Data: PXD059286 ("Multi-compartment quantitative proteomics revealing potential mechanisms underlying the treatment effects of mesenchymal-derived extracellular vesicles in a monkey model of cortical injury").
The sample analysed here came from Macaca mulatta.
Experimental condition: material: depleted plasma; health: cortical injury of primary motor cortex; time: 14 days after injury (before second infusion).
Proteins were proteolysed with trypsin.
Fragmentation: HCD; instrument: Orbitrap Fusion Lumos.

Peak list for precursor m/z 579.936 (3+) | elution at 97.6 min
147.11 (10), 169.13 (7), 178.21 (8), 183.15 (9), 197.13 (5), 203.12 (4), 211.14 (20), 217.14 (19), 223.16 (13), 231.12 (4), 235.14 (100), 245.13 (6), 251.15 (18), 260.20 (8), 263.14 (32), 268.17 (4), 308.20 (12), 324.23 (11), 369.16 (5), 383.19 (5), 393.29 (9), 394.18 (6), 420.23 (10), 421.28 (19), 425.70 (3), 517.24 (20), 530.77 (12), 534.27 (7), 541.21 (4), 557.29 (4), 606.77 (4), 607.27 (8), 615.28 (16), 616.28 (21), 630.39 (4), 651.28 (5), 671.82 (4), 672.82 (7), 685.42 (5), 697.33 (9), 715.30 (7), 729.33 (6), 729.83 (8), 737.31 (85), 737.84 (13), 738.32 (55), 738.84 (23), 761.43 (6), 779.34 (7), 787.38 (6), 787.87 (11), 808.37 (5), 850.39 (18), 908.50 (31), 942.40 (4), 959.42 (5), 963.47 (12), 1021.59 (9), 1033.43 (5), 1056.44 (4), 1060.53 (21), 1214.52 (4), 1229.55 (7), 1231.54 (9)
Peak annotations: 147.11: y1 +K, 260.20: y2 +I, 420.23: y3 +C[+57.0215], 534.27: y4 +N, 697.33: y5 +Y, 1231.54: y10, 616.28: y10++, 672.82: y11++ +L, 787.87: y13++ +VM, 263.14: b2 +YV, 394.18: b3 +M, 517.24: y4-NH3, 808.37: y6-NH3, 1214.52: y10-NH3, 607.27: y10-H2O++, 729.33: y12-H2O++, 729.83: y12-NH3++, 245.13: b2-H2O, 235.14: a2, 169.13: internal-PV-CO, 183.15: internal-LP-CO, 197.13: internal-PV, 203.12: internal-VM-CO, 211.14: internal-LP, 231.12: internal-VM, 268.17: internal-PVA
First choice: YVMLPVADQYNC[+57.0215]IK + an aluminium ion in place of three protons (+23.958 Da) (site open), 0.90
Measured neutral mass: 1736.786 Da